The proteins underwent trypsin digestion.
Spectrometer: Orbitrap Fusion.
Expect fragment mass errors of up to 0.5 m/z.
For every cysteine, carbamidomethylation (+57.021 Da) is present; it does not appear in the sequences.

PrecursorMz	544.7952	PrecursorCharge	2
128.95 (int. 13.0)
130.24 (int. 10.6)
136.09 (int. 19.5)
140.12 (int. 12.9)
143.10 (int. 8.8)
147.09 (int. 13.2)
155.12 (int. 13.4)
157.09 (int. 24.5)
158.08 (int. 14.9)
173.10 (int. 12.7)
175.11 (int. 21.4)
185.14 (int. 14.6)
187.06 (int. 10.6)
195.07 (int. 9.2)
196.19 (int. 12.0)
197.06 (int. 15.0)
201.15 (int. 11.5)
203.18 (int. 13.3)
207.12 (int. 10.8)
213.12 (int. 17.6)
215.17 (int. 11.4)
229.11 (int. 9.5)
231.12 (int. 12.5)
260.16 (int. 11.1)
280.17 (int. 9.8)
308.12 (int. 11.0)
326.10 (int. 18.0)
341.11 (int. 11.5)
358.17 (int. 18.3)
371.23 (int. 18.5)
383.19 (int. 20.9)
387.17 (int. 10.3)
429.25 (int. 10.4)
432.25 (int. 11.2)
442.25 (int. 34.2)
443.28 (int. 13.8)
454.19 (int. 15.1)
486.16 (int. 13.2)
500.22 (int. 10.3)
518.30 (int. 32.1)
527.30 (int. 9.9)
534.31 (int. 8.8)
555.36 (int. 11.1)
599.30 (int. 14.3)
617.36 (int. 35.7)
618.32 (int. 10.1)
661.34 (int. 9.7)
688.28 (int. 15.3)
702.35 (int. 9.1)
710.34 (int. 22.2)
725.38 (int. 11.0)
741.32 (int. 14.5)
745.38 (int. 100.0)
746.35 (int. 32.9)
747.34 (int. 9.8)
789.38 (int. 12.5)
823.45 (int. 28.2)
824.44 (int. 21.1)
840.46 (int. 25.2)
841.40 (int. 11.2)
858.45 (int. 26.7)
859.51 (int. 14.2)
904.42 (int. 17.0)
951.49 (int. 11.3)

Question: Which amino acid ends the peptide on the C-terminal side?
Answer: It is lysine (K).

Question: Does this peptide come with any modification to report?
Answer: No reportable modification.

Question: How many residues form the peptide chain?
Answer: Residue count: 10.

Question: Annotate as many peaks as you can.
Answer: y1 147.09, y2 260.16, y4 518.30, y5 617.36, y6 688.28, y7 745.38, y8 858.45, b2 231.12, y3-H2O 371.23, y4-H2O 500.22, y5-H2O 599.30, y8-H2O 840.46, b2-H2O 213.12, b3-H2O 326.10, b4-H2O 383.19, b5-H2O 454.19, y5 isotope 618.32, y7 isotope 746.35, y8 isotope 859.51

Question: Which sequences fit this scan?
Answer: ETLGAVEEIK
Assignment confidence: confident, 99%

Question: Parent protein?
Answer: Uncharacterized protein (Tery_3259, Q10ZF2), residues 222 to 231.

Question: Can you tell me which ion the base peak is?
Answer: The ion y7 accounts for m/z 745.38: the last 7 residues (GAVEEIK), charge 1+.

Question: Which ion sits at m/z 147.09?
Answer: mz=147.09; ion=y1; description=the last residue (K), charge 1+